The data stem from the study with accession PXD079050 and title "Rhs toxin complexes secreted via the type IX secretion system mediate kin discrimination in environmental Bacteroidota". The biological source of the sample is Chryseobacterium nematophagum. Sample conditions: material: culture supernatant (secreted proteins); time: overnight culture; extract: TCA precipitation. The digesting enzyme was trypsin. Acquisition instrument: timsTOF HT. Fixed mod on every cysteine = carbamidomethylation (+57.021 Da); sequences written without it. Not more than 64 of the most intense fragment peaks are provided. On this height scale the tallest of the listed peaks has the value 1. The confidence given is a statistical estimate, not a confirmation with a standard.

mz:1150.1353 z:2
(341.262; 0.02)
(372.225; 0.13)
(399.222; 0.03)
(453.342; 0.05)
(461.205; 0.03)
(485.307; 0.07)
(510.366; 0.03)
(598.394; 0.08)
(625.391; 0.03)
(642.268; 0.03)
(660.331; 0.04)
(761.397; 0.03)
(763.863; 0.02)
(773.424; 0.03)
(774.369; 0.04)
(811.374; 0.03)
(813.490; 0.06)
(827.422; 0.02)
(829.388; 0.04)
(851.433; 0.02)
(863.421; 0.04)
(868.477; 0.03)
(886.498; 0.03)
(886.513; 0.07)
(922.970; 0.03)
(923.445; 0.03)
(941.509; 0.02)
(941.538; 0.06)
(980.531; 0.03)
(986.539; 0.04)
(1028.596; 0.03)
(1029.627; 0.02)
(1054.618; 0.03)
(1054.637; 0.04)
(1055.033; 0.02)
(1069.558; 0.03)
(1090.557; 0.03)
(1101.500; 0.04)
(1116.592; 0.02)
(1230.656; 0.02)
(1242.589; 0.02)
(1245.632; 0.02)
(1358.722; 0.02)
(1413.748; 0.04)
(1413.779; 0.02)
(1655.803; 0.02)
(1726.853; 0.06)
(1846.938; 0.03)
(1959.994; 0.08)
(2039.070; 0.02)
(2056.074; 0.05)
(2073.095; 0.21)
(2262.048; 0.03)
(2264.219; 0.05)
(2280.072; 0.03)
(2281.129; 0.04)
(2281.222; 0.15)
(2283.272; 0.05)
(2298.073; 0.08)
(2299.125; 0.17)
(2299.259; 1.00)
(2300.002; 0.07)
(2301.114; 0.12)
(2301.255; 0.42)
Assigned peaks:
ion	m/z
y3	372.225
int. ILGD	399.222
b4	453.342
y4	485.307
b5	510.366
y5	598.394
b6	625.391
y7	813.490
b8-H2O	868.477
b8	886.498
y8	941.538
y9	1054.618
b10	1116.592
b11	1245.632
b12	1358.722
y12	1413.748
y16	1846.938
y17	1959.994
b18-NH3	2039.070
b18	2056.074
y18	2073.095
precursor	2299.259
Rank 1: IIILGDNFTEELQNTILQPK
Probability correct: 0.99
Chemical formula: C104H171N25O33
Theoretical neutral mass: 2298.2471 Da
Precursor error: +3.9 ppm
Intensity explained: 49%
Bond coverage: 14 of 19
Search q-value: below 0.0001
Order not fixed by the main ion series: N7-F8, T9-E10, N14-T15, P19-K20